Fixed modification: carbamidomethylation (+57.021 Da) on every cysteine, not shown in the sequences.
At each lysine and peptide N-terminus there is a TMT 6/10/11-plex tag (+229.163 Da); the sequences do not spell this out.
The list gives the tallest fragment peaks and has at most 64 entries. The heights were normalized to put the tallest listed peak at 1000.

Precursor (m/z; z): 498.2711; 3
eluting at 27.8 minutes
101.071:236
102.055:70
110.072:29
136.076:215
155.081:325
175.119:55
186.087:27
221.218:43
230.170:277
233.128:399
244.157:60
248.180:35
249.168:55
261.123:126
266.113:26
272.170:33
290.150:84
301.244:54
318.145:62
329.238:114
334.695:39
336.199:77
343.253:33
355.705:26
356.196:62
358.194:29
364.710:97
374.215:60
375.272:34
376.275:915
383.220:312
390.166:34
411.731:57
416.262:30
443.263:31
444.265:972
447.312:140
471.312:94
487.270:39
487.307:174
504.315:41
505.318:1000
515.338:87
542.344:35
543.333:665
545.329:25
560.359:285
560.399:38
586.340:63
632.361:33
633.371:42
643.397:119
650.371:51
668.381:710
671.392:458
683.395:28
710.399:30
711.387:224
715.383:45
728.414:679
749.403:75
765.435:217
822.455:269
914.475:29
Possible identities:
1. IQYDAEGALQR, 0.90
Mods: only the fixed ones; Elemental formula: C62[13C]4H106N17[15N]O21; Monoisotopic mass: 1491.7884 Da; Matched intensity: 10%; Bonds covered: 5 of 10; Observed mass: 1491.791 Da; Order not shown by the fragments: Y3-D4, A5-A8, L9-Q10
Ions assigned:
101.071:236 "imm. Q"
102.055:70 "imm. E"
110.072:29 "?"
136.076:215 "imm. Y"
155.081:325 "?"
175.119:55 "y1"
186.087:27 "?"
221.218:43 "?"
230.170:277 "cleaved tag"
233.128:399 "?"
244.157:60 "?"
248.180:35 "?"
249.168:55 "?"
261.123:126 "?"
266.113:26 "?"
272.170:33 "?"
290.150:84 "?"
301.244:54 "?"
318.145:62 "?"
329.238:114 "?"
334.695:39 "?"
336.199:77 "?"
343.253:33 "b1"
355.705:26 "?"
356.196:62 "?"
358.194:29 "?"
364.710:97 "?"
374.215:60 "?"
375.272:34 "?"
376.275:915 "?"
383.220:312 "?"
390.166:34 "?"
411.731:57 "?"
416.262:30 "y3"
443.263:31 "?"
444.265:972 "?"
447.312:140 "?"
471.312:94 "b2"
487.270:39 "?"
487.307:174 "?"
504.315:41 "?"
505.318:1000 "?"
515.338:87 "?"
542.344:35 "?"
543.333:665 "?"
545.329:25 "?"
560.359:285 "?"
560.399:38 "?"
586.340:63 "?"
632.361:33 "?"
633.371:42 "?"
643.397:119 "?"
650.371:51 "?"
668.381:710 "?"
671.392:458 "?"
683.395:28 "?"
710.399:30 "?"
711.387:224 "?"
715.383:45 "?"
728.414:679 "?"
749.403:75 "b4"
765.435:217 "?"
822.455:269 "?"
914.475:29 "?"
Looks chimeric with: VDVQGPYEK, charge 3, m/z 498.29; its peaks: y1 376.28, b2 444.27, y2 505.32, b3 543.33, y3 668.38, b4 671.39, b5 728.41, y4 765.44, y5 822.46

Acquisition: The sample was prepared from Oceanidesulfovibrio marinus. Recorded for this sample: run type: fraction series; strain: CS1; material: cells. The digest was prepared with trypsin. MS2 spectra: HCD, acquired on Q Exactive Plus.